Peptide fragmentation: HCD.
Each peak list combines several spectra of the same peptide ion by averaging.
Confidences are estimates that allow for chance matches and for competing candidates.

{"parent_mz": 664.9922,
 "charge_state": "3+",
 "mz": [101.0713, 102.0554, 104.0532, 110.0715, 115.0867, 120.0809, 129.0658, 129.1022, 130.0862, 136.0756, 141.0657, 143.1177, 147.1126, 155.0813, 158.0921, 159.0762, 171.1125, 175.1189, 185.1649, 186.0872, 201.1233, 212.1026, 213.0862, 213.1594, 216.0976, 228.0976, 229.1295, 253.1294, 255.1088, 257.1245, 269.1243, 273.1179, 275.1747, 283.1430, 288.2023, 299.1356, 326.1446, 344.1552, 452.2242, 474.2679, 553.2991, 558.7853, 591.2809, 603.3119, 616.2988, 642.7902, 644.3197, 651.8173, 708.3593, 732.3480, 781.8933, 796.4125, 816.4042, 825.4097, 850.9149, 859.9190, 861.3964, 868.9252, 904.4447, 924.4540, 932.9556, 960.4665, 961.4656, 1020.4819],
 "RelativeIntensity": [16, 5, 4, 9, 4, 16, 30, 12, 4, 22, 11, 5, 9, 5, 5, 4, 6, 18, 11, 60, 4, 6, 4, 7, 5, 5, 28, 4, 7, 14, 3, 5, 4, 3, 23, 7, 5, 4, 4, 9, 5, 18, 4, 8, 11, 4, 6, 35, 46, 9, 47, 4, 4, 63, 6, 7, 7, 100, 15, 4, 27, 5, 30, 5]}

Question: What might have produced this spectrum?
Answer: AGGASSFLADRVEEEGELR (prob. 0.99)

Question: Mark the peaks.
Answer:
a_2	101.07
imm E	102.06
imm F	120.08
b_2	129.07
int. AS-H2O	141.07
a_3	158.09
int. AS	159.08
y_1	175.12
b_3	186.09
int. GAS	216.10
a_4	229.13
b_4	257.12
int. GGAS	273.12
y_2	288.20
b_5-H2O	326.14
b_5	344.16
y_4	474.27
y_9++	558.79
y_5	603.31
y_10++	616.30
y_11++	651.82
y_12++	708.36
y_6	732.35
y_13++	781.89
y_14-H2O++	816.40
y_14++	825.41
y_15-H2O++	859.92
y_7	861.40
y_15++	868.93
y_16++	904.44
y_17++	932.96
y_8	960.47
y_18++	961.47

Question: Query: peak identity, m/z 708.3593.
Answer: The peak at m/z 708.3593 comes from y_12++, that is, the last 12 residues (LADRVEEEGELR), charge 2+.

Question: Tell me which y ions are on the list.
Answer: y1, y2, y4, y5, y6, y7, y8, y9, y10, y11, y12, y13, y14, y15, y16, y17 and y18.